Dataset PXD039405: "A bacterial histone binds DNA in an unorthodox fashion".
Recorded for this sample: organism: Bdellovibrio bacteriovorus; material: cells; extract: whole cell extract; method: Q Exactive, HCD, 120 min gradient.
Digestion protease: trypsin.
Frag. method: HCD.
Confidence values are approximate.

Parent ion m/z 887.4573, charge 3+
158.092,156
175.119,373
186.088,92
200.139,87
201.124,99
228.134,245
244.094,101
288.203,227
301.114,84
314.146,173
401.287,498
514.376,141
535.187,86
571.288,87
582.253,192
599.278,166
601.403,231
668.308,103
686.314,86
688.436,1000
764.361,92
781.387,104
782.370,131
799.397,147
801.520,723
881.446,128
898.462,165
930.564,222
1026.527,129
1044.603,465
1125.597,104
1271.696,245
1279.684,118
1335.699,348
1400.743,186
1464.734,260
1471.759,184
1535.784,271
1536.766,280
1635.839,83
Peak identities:
| m/z | ion |
|---|---|
| 175.119 | y1 |
| 288.203 | y2 |
| 401.287 | y3 |
| 514.376 | y4 |
| 601.403 | y5 |
| 688.436 | y6 |
| 801.520 | y7 |
| 930.564 | y8 |
| 1044.603 | y9 |
| 1335.699 | y12 |
| 1464.734 | y13 |
| 1535.784 | y14 |
| 186.088 | b2 |
| 314.146 | b3 |
| 599.278 | b6 |
| 686.314 | b7 |
| 799.397 | b8 |
| 898.462 | b9 |
| 1026.527 | b10 |
| 1125.597 | b11 |
| 1271.696 | y12-64 |
| 1400.743 | y13-64 |
| 582.253 | b6-17 |
| 668.308 | b7-18 |
| 781.387 | b8-18 |
| 782.370 | b8-17 |
| 158.092 | a2 |
| 571.288 | a6 |
| 881.446 | precursor-18(3+) |
| 200.139 | int(VQ-28) |
| 201.124 | int(IS) |
| 228.134 | int(VQ) |
| 244.094 | int(QD) |
| 301.114 | int(QDG) |
Shortlist:
#1 NAQDGISLVQVAEGSM[Oxidation]NEISSILIR, 0.99
Calculated mass: 2659.3487 Da
Mass error: +0.5 ppm
Matched intensity: 90%
Backbone bonds with an ion: 19 of 24
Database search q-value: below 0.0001